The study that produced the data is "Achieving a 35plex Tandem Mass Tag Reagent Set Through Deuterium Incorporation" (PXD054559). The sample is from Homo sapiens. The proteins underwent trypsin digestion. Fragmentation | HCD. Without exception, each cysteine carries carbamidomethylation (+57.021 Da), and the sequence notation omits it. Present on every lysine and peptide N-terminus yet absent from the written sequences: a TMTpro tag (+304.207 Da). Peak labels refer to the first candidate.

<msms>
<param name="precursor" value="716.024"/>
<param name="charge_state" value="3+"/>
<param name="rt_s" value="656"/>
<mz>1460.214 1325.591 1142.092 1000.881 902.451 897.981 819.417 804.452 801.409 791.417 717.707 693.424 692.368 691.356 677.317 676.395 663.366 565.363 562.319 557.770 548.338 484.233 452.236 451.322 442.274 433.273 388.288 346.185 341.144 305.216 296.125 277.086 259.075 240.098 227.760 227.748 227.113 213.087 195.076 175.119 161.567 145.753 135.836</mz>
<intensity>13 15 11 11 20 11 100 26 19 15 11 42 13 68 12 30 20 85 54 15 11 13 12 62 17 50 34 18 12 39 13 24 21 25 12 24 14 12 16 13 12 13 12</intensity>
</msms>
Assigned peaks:
- 451.322: y(1)
- 565.363: y(2)
- 693.424: y(3)
- 433.273: b(1)
- 562.319: b(2)
- 691.356: b(3)
- 819.417: b(4)
- 1325.591: b(8)
- 548.338: y(2)-NH3
- 676.395: y(3)-NH3
- 804.452: y(4)-NH3
- 801.409: b(4)-H2O
- 902.451: b(5)-CH4SO
- 663.366: a(3)
- 259.075: internal M[+15.9949]E-H2O
- 277.086: internal M[+15.9949]E
- 305.216: cleaved tag
Proposed sequence: QEEQM[+15.9949]ETEQQNK, probability 0.99
Modified residues: oxidation on M5; Theoretical neutral mass: 2145.0505 Da; Backbone bonds with an ion: 8 of 11; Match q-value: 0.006; From protein: PC4 and SFRS1-interacting protein (PSIP1, O75475); Protein positions: 318-329; Protein's organism: Homo sapiens; Order taken from the database: M5-E8